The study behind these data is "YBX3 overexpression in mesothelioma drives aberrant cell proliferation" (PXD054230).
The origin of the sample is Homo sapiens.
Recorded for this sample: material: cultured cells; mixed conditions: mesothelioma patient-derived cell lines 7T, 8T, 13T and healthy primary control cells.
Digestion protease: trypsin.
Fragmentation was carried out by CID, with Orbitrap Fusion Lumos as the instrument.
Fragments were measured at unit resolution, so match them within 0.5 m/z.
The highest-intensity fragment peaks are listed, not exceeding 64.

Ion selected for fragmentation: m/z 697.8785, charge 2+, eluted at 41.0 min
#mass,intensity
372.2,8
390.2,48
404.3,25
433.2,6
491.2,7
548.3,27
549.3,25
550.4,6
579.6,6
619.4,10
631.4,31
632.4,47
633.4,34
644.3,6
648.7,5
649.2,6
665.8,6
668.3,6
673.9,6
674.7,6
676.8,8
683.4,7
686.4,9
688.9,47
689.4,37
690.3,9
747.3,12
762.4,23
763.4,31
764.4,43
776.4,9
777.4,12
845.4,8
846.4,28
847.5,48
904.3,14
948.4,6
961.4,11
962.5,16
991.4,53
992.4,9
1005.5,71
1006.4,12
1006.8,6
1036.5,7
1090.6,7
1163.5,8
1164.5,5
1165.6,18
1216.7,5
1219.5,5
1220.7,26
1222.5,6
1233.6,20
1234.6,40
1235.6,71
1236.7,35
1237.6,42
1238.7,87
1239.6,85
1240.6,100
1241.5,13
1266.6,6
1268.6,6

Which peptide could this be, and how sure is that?
#1 (tmtpro)-VSQASIDQSR (confident, 99%)

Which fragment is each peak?
390.2 y3+; 776.4 y7+; 904.3 y8+; 991.4 y9+; 404.3 b1+; 491.2 b2+; 619.4 b3+; 777.4 b5+; 1005.5 b7+; 1220.7 b9+; 372.2 y3-H2O+; 688.9 precursor-H2O++; 992.4 y9+ isotope; 1006.4 b7+ isotope

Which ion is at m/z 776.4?
m/z 776.4, ion y7+, the last 7 residues (ASIDQSR), charge 1+.

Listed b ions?
b1, b2, b3, b5, b7 and b9.

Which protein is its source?
Prostaglandin G/H synthase 2 (PTGS2, P35354), residues 433 to 442.